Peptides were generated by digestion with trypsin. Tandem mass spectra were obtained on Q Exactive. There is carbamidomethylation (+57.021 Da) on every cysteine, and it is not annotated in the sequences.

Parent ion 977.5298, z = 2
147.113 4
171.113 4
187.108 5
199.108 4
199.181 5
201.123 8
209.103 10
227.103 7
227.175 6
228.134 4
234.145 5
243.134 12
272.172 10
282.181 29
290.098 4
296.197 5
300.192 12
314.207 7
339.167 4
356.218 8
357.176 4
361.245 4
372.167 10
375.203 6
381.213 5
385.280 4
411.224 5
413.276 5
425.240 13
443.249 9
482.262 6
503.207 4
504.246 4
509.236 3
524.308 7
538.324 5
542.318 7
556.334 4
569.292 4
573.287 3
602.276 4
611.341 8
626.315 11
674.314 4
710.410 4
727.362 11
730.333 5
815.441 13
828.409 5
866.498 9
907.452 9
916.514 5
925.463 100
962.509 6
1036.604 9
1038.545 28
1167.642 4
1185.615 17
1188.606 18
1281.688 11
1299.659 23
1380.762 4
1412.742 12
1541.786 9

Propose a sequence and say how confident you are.
VSLLELNFLPTTGSTFSK, probability 99%

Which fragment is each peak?
147.11 y1, 171.11 internal PT-CO, 187.11 b2, 199.11 internal PT, 199.18 internal LL-CO, 201.12 internal SL, 227.18 internal LL, 228.13 internal LN, 234.15 y2, 243.13 internal LE, 282.18 b3-H2O, 296.20 internal SLL-H2O, 300.19 b3, 314.21 internal SLL, 339.17 internal ELN-H2O, 356.22 internal LLE, 357.18 internal ELN, 375.20 internal LNF, 381.21 y3, 385.28 a4, 413.28 b4, 443.25 internal SLLE, 482.26 y4, 504.25 internal ELNF, 524.31 b5-H2O, 542.32 b5, 569.29 y5, 626.32 y6, 727.36 y7, 828.41 y8, 907.45 y9-H2O, 916.51 b8, 925.46 y9, 1038.55 y10, 1185.62 y11, 1299.66 y12, 1412.74 y13, 1541.79 y14

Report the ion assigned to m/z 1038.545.
The signal at m/z 1038.545 is annotated y10: the last 10 residues (LPTTGSTFSK), charge 1+.

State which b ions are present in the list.
b2, b3, b4, b5 and b8.

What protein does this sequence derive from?
26S proteasome non-ATPase regulatory subunit 8 (psmd8, A0A8P4KF34), residues 36 to 53.

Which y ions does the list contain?
y1, y2, y3, y4, y5, y6, y7, y8, y9, y10, y11, y12, y13 and y14.